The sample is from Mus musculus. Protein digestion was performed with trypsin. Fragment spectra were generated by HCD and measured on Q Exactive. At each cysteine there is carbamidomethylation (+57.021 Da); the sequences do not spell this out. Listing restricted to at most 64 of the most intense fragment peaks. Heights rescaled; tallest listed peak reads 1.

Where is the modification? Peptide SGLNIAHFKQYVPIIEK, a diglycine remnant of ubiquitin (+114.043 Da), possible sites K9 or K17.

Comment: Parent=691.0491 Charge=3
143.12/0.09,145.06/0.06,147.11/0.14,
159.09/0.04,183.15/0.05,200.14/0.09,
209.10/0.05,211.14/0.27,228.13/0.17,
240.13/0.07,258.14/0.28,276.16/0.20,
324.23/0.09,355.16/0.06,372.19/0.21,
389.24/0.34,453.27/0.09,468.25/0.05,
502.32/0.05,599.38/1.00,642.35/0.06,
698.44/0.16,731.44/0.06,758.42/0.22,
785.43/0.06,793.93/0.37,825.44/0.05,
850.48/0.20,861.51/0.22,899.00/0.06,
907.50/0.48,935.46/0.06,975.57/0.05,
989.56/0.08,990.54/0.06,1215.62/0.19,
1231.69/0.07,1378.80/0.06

K9 accounts for y3 at 389.24, y5 at 599.38 and y7 at 861.51, which K17 cannot do. Answer: K9 (SGLNIAHFK[+114.0429]QYVPIIEK).

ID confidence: very strong, 99%
Peak identities:
ion	m/z
b2	145.06
y1	147.11
internal PI-CO	183.15
internal LN-CO	200.14
internal AH	209.10
internal PI	211.14
internal LN	228.13
b3-H2O	240.13
b3	258.14
y2	276.16
internal PII	324.23
b4-NH3	355.16
b4	372.19
y3	389.24
internal PIIE	453.27
b5-NH3	468.25
y4	502.32
y5	599.38
y6	698.44
y11++	758.42
y12++	793.93
y13++	850.48
y7	861.51
y14-NH3++	899.00
y14++	907.50
y8	989.56
y9	1231.69